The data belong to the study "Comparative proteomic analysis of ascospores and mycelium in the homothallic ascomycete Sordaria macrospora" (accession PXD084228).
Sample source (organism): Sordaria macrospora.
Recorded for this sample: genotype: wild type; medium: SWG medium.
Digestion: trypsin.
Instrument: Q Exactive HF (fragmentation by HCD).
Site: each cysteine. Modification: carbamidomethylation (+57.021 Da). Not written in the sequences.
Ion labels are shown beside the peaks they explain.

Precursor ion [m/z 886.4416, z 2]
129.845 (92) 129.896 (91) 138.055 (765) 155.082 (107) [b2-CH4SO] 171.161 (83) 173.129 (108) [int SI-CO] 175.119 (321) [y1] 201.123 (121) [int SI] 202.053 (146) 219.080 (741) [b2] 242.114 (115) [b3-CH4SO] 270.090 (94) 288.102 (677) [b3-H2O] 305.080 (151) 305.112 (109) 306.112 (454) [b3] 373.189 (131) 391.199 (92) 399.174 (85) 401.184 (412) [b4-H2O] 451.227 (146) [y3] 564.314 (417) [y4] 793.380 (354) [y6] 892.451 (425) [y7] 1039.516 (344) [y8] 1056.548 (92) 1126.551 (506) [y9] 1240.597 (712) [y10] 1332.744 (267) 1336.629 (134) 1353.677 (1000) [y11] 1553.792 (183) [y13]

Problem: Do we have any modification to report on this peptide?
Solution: Yes, it is modified: oxidation on M2.

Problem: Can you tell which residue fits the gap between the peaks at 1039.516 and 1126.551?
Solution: The interval measures 87.035 and matches serine (S), residue mass 87.032.

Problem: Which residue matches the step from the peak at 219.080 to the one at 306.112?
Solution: Taking the difference yields 87.032, in agreement with serine (S), residue mass 87.032.

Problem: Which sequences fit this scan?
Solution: AM(ox)SILNSFVNDIFER
Assignment confidence: 0.99

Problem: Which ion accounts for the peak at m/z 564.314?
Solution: At m/z 564.314 the ion is y4, which denotes the last 4 residues (IFER), charge 1+.

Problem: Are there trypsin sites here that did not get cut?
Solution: No missed sites.

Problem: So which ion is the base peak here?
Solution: Identity of m/z 1353.677: y11 - the last 11 residues (LNSFVNDIFER), charge 1+.

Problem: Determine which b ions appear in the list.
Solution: b2 and b3.